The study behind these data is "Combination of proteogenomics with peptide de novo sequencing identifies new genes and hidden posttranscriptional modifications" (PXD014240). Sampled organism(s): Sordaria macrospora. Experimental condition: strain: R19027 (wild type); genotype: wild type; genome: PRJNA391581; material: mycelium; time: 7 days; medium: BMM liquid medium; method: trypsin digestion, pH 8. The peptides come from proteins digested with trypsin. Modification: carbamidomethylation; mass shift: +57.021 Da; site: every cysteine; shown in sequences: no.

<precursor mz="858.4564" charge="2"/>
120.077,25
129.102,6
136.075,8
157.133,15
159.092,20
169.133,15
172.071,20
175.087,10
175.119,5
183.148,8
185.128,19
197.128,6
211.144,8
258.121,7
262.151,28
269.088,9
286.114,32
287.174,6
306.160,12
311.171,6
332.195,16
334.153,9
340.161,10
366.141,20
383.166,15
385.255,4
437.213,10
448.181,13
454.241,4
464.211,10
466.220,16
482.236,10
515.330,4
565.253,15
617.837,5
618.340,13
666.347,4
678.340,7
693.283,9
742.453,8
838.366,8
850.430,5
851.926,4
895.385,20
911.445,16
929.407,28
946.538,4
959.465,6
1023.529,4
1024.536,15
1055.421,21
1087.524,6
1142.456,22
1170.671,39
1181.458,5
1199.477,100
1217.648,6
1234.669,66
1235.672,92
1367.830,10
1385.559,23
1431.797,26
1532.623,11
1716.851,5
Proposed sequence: NGNPVPILSSATVAM[+15.9949]TK (prob. 0.90)
Formula: C73H126N20O25S
Explained intensity: 37%
Bond coverage: 7 of 16
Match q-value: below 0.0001
Protein: Uncharacterized protein (SMACR_02523, A0A8S8ZLI7)
Neutral mass: 1714.898 Da
Stretches of unproven order: N1-G2, P6-I7, S9-A11, T12-K17
Peak identities: 129.102 (y(1)-H2O); 172.071 (b(2)); 258.121 (a(3)); 269.088 (b(3)-NH3); 286.114 (b(3)); 311.171 (NPV internal); 366.141 (b(4)-NH3); 383.166 (b(4)); 454.241 (a(5)); 482.236 (b(5)); 617.837 (y(12)^2); 666.347 (y(6)); 911.445 (y(9)); 1024.536 (y(10)); 1170.671 (y(12)-CH4SO); 1217.648 (y(12)-NH3); 1234.669 (y(12)); 1235.672 (y(12) 13C)